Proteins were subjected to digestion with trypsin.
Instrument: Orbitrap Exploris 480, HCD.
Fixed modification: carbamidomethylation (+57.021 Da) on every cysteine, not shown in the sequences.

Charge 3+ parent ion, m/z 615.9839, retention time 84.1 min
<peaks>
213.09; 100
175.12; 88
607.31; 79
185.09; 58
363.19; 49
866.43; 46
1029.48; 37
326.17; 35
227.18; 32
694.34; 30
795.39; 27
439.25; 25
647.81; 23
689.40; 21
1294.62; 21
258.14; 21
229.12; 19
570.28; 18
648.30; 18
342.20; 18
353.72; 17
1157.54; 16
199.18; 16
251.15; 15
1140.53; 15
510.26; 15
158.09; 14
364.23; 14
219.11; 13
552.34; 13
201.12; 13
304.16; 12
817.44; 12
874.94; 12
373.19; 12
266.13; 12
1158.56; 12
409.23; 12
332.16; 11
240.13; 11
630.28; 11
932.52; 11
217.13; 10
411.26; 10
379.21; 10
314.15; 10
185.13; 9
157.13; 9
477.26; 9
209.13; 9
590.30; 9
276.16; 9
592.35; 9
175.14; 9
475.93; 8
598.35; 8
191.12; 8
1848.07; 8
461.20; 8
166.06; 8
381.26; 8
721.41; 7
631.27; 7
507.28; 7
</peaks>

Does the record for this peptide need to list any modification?
None.

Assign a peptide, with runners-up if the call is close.
PDIILHQYATSPFSEK
ID confidence: 99%
Could also be: n/a

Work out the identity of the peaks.
213.09  b2
607.31  y5
185.09  a2
363.19  y3
866.43  y8
1029.48  y9
326.17  b3
227.18  internal II
694.34  y6
795.39  y7
439.25  b4
647.81  y11^2+
689.40  b6
1294.62  y11
258.14  y2-18
229.12  internal DI
570.28  y10-18^2+
342.20  internal DII
1157.54  y10
199.18  internal II-28
251.15  internal LH
1140.53  y10-17
510.26  y4
364.23  internal ILH
552.34  b5
201.12  internal DI-28
304.16  y5^2+
817.44  y14^2+
874.94  y15^2+
266.13  internal HQ
409.23  b7^2+
332.16  internal SPF
411.26  a4
379.21  internal LHQ
276.16  y2

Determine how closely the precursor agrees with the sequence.
m/z (calc) = 615.9842; error = -0.5 ppm.

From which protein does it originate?
Glutathione S-transferase (Rmet_1847, Q1LMA0), residues 2 to 17.

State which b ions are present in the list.
b2, b3, b4, b5, b6 and b7.

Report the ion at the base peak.
The annotation at m/z 213.09 is b2, which stands for the first 2 residues (PD), charge 1+.